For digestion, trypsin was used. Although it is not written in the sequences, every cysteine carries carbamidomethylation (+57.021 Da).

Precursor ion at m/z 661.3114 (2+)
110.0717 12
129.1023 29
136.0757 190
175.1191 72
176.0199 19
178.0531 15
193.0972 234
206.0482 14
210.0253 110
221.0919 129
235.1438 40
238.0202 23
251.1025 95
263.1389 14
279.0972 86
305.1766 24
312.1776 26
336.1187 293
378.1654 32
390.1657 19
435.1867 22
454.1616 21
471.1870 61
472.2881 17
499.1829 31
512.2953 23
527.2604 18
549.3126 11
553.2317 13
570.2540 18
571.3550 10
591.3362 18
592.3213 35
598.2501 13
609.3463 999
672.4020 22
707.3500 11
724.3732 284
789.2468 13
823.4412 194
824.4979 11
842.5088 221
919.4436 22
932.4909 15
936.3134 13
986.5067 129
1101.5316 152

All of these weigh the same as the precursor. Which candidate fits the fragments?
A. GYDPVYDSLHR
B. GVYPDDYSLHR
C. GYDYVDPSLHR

C

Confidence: 0.99
Interpreted peaks:
y1: 175.1191
y2: 312.1776
y4: 512.2953
y5: 609.3463
y5^2+: 305.1766
y6: 724.3732
y7: 823.4412
y8: 986.5067
y9: 1101.5316
b2: 221.0919
b3: 336.1187
b4: 499.1829
b5: 598.2501
y5-H2O: 591.3362
y5-NH3: 592.3213
y6-NH3: 707.3500
a2: 193.0972
a4: 471.1870
a5: 570.2540
YV-CO internal: 235.1438
YD-CO internal: 251.1025
YV internal: 263.1389
YD internal: 279.0972
DYV internal: 378.1654
imm. H: 110.0717
imm. Y: 136.0757